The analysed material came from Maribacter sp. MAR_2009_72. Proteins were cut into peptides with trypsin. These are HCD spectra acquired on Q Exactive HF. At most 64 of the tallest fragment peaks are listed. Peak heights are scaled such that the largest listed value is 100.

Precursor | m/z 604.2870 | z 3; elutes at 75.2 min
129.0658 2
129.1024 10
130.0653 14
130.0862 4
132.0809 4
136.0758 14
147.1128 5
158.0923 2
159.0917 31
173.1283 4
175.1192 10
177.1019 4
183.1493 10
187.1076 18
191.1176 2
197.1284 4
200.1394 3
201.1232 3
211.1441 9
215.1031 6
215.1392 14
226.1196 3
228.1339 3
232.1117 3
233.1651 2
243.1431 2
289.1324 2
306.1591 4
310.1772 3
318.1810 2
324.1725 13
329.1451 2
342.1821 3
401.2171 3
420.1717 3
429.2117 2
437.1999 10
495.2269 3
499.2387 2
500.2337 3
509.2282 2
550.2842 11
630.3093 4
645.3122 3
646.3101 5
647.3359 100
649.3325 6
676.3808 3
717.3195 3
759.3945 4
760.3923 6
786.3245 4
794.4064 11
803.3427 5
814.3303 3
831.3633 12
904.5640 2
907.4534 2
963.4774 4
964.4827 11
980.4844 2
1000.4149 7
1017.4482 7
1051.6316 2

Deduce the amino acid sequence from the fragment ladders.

The precursor at m/z 604.2870, charge 3+, has a neutral mass of 1809.839 Da.

y ladder, starting at 19.018 for water plus a proton, read from the C-terminus:
y1 175.1192: +156.1014 = R
y2 306.1591: +131.0399 = M
y3 437.1999: +131.0408 = M
y4 550.2842: +113.0843 = L/I
y5 647.3359: +97.0517 = P
y6 794.4064: +147.0705 = F
y7 980.4844: +186.0780 = W
What remains between the final y ion and the whole peptide (MH+)? 830.36 = a gap that this step does not resolve

b ladder as read from the N-terminus, with a proton (1.007) as the base:
b2 215.1031: +214.0958 = tentatively D + V, order unknown
b3 329.1451: +114.0420 = N
b 717.3195: +388.1744 = a gap that this step does not resolve
b 831.3633: +114.0438 = N
b 1017.4482: +186.0849 = W

That gives <214.0958>N<388.1744>NWFPLMMR; these steps do not settle the rest. L = Leu or Ile.

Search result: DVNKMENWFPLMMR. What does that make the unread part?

The gap of 214.0958 is DV, calculated 214.095.
The gap of 388.1744 is KME, calculated 388.178.
Whole peptide: calculated 1809.836 Da, measured 1809.839.

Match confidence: 99%
Explained peaks: y1-NH3+ at 158.09; imm W at 159.09; y1+ at 175.12; int. PL-CO at 183.15; a2+ at 187.11; int. PL at 211.14; b2+ at 215.10; int. NK at 243.14; y2-NH3+ at 289.13; y2+ at 306.16; y5++ at 324.17; b3+ at 329.15; int. PLM at 342.18; y3-NH3+ at 420.17; y3+ at 437.20; b8++ at 509.23; y4+ at 550.28; y5-NH3+ at 630.31; y5+ at 647.34; b6+ at 717.32; y6+ at 794.41; b7+ at 831.36; y7+ at 980.48; b8-NH3+ at 1000.41; b8+ at 1017.45